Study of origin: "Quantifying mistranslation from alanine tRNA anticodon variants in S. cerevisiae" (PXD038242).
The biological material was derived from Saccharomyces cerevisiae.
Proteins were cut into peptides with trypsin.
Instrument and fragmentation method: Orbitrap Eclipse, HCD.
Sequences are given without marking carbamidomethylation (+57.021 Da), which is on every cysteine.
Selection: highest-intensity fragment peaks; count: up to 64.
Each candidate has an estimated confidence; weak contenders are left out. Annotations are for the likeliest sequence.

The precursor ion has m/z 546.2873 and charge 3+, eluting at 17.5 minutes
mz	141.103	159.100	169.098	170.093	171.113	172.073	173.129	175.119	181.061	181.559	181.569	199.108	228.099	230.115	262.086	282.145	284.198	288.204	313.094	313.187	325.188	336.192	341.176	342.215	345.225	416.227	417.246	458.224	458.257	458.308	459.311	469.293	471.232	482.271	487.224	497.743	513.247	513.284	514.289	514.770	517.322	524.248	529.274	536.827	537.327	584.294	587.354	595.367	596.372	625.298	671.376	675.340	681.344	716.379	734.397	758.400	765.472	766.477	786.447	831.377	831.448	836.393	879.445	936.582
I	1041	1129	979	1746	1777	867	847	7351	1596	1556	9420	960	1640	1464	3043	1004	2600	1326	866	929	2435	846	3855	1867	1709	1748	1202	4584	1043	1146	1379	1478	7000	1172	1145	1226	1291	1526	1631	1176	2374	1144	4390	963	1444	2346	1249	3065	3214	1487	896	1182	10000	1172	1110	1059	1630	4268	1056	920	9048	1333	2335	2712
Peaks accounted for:
- 681.344: y7
- 175.119: y1
- 341.176: y7²⁺
- 284.198: b2
- 584.294: y6
- 879.445: y9
- 625.298: y13-NH3²⁺
- 513.247: y5
- 758.400: b7
- 458.257: b4
- 671.376: b6
- 336.192: b6²⁺
Leading candidate: LK[+42.0106]SSVNSPTPAGSGHR, 0.85; alternatively [+42.0106]-LKSSVNSPTPAGSGHR, 0.15
The fragments leave the site open.
PTMs: acetylation on K2; Explained intensity: 25%; Source protein: Phospholipase D1 (SPO14, P36126); Residues: 173-188; Observed mass: 1635.840 Da; Stretches of unproven order: L1-K2, V5-N6, P8-T9, G12-H15